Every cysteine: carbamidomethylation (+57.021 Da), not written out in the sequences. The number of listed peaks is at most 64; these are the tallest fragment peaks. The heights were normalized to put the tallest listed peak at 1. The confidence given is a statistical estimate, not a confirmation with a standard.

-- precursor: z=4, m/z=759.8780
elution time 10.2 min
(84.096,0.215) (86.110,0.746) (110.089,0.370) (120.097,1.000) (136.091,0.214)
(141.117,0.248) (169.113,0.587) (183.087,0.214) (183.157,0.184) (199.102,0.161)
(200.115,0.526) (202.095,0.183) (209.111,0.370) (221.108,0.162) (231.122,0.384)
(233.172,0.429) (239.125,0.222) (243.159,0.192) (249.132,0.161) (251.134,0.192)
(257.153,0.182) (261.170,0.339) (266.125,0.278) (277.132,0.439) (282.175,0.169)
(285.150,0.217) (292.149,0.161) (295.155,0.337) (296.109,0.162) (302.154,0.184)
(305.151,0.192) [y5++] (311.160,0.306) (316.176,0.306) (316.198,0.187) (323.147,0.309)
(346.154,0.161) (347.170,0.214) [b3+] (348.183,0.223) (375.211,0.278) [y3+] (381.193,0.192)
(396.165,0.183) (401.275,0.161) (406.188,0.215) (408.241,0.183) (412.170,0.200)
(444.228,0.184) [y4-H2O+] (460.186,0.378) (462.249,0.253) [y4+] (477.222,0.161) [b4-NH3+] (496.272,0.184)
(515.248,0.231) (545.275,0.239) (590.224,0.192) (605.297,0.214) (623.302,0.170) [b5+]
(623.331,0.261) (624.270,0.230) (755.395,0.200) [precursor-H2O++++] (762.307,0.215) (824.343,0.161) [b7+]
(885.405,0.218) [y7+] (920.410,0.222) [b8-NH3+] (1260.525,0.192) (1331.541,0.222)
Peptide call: AQFFENSILLPAFINAHTHFEFSNNK 0.90
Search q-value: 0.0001
Residues the ladder does not order: A1-F3, F4-E5, N6-S7, I8-H19, F20-E21, N24-K26

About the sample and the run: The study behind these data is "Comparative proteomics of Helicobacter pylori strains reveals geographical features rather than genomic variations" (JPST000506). Sample conditions: organism: Helicobacter pylori. The proteins underwent trypsin digestion.